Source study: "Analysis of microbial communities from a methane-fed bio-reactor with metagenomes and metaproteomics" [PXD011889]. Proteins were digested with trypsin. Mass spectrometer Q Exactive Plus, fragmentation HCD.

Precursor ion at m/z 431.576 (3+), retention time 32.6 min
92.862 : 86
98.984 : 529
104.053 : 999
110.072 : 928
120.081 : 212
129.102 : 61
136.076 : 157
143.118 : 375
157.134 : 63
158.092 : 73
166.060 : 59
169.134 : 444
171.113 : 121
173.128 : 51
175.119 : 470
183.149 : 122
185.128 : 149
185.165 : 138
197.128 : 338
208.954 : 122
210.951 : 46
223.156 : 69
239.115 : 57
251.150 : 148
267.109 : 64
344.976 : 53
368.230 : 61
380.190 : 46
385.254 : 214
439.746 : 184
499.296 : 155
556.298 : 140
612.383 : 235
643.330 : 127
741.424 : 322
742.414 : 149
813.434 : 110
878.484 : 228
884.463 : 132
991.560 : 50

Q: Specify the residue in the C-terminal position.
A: Arginine, i.e. R.

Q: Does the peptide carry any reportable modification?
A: No reportable modification.

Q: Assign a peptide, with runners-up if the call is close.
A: MGILHEINPIR
Assignment confidence: confident, 99%

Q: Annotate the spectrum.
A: 175.119 (y1); 385.254 (y3); 499.296 (y4); 612.383 (y5); 741.424 (y6); 878.484 (y7); 439.746 (y7^2); 991.560 (y8); 158.092 (y1-NH3); 368.230 (y3-NH3); 143.118 (internal GI-CO); 171.113 (internal GI); 223.156 (internal LH-CO); 239.115 (internal HE-CO); 251.150 (internal LH); 267.109 (internal HE); 380.190 (internal LHE); 104.053 (M immonium); 110.072 (H immonium)

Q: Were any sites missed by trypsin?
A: It has none.